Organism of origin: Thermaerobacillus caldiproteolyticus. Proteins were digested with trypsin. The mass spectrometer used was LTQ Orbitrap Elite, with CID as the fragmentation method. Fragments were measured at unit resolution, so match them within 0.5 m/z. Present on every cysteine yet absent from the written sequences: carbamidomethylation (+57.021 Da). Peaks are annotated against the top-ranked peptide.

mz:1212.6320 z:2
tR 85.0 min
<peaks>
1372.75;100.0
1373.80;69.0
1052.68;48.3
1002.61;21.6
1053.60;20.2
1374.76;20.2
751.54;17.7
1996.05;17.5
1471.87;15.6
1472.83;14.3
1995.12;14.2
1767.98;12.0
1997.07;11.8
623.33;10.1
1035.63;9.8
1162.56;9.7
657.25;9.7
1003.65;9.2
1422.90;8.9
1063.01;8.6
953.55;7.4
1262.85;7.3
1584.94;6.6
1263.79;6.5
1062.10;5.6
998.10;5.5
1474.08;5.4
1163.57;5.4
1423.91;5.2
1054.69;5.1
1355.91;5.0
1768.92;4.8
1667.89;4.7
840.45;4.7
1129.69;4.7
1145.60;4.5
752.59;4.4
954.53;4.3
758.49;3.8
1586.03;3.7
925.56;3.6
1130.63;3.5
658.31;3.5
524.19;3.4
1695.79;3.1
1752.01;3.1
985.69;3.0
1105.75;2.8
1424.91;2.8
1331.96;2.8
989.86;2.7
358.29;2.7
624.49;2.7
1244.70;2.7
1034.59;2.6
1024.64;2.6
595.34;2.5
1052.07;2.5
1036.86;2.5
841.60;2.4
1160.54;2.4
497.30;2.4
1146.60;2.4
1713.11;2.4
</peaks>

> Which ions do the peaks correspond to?
1372.75 -> y12, 1373.80 -> y12 iso1, 1052.68 -> b10, 1002.61 -> y9, 1053.60 -> b10 iso1, 751.54 -> b14-H2O²⁺, 1471.87 -> y13, 1472.83 -> y13 iso1, 1995.12 -> y18, 1767.98 -> b16, 1035.63 -> b10-NH3, 1162.56 -> y10, 657.25 -> y6, 1003.65 -> y9 iso1, 1422.90 -> b13, 953.55 -> b9, 1262.85 -> b12, 1584.94 -> y14, 1263.79 -> b12 iso1, 1062.10 -> y19²⁺, 998.10 -> y18²⁺, 1163.57 -> y10 iso1, 1423.91 -> b13 iso1, 1768.92 -> b16 iso1, 840.45 -> b8, 1145.60 -> y10-NH3, 954.53 -> b9 iso1, 758.49 -> y7, 1586.03 -> y14 iso1, 925.56 -> a9, 658.31 -> y6 iso1, 985.69 -> y9-NH3, 358.29 -> y3, 1244.70 -> b12-H2O, 1034.59 -> b10-H2O, 1024.64 -> a10, 841.60 -> b8 iso1, 1146.60 -> y10-NH3 iso1, 1713.11 -> y15

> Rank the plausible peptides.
{"MGIKPGQQIVPICPFTPMANPK": "99%"}

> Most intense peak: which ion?
The annotation at m/z 1372.75 is y12, which stands for the last 12 residues (PICPFTPMANPK), charge 1+.

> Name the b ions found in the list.
b8, b9, b10, b12, b13 and b16.

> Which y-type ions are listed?
y3, y6, y7, y9, y10, y12, y13, y14, y15, y18 and y19.

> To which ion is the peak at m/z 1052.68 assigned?
The peak at m/z 1052.68 belongs to b10, i.e. the first 10 residues (MGIKPGQQIV), charge 1+.